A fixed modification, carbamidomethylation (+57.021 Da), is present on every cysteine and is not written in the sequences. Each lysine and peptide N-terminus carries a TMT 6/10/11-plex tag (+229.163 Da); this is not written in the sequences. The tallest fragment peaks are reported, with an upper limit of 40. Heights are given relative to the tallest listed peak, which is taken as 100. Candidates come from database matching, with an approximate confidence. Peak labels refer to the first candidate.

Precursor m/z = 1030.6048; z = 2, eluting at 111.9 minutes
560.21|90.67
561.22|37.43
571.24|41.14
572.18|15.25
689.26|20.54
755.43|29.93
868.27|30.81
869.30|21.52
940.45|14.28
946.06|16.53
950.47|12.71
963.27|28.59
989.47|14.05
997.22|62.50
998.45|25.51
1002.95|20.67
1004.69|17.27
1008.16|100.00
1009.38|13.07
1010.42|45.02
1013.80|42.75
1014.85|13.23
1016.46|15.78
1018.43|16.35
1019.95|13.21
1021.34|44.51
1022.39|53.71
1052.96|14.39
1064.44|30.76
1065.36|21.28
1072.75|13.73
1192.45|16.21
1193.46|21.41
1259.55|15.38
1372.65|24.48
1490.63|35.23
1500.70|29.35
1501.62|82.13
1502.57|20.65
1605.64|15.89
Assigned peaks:
m/z 560.21: y3
m/z 689.26: y4
m/z 1192.45: y8
m/z 571.24: b3
m/z 755.43: b5
m/z 868.27: b6
m/z 1500.70: b11
m/z 1021.34: precursor-H2O²⁺
m/z 1022.39: precursor-NH3²⁺
m/z 561.22: y3 M+1
m/z 572.18: b3 M+1
m/z 869.30: b6 M+1
Peptide call: LIDALIENFLEPSK (probable)
Modifications: only the fixed ones; Theoretical neutral mass: 2059.1971 Da; Bond coverage: 5 of 13; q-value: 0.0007; Source protein: Glucose 1,6-bisphosphate synthase (Pgm2l1, Q8CAA7); Position in protein: 600-613; Taxon: Mus musculus; Neutral mass: 2059.195 Da; Stretches of unproven order: L1-D3, A4-L5, E7-L10, P12-K14

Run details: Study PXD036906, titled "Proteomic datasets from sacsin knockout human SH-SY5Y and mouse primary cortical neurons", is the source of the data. Species of origin: Mus musculus. The peptides result from digestion with trypsin. Fragmentation technique: CID. MS2 resolution: low (0.5 m/z tolerance).